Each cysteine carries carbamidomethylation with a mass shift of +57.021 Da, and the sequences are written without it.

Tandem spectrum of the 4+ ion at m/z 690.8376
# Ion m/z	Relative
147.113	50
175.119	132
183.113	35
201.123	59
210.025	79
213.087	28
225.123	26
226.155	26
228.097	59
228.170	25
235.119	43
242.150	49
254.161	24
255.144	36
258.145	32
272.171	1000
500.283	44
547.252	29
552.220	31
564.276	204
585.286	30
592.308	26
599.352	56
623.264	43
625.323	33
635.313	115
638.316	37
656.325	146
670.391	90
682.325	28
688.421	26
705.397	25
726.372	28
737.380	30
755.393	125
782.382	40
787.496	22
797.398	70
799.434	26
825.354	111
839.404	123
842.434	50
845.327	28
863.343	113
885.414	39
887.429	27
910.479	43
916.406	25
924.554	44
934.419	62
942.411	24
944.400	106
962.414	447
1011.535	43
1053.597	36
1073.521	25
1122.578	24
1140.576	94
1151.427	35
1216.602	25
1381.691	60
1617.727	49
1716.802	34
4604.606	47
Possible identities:
1) HPPCQNEVPKETEAVSGTEAVIDPR, probability 90%
PTMs: only the fixed ones; Precursor error: +1.0 ppm; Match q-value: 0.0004; Source protein: pre-rRNA processing protein FTSJ3 (Ftsj3, G3HCU9); Position in protein: 567-591; Protein's organism: Cricetulus griseus; Neutral mass: 2759.321 Da; Order not shown by the fragments: H1-P2, P3-E7, P9-A14, S16-T18, I22-D23
Explained peaks:
- y1, 175.119
- internal-DP, 213.087
- internal-PK, 226.155
- b2, 235.119
- y2-H2O, 254.161
- y2-NH3, 255.144
- internal-KE, 258.145
- y2, 272.171
- y4, 500.283
- internal-PKETE, 585.286
- y5, 599.352
- internal-PKETEA, 656.325
- y6, 670.391
- y7, 799.434
- y16-H2O^2, 842.434
- b7, 863.343
- a8, 934.419
- b8-H2O, 944.400
- b8, 962.414
- b14, 1617.727
- b15, 1716.802

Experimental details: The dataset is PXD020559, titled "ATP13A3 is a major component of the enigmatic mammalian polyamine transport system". This one is from Cricetulus griseus. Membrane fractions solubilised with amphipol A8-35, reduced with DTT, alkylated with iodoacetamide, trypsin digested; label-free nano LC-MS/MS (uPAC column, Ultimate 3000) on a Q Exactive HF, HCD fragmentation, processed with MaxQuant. Sample details: strain: CHO cells; material: cells; extract: membrane fraction. Peptides were generated by digestion with trypsin. Acquisition instrument: Q Exactive HF. These are deconvoluted peaks, so an ion of higher charge, the precursor included, can appear at its 1+ m/z.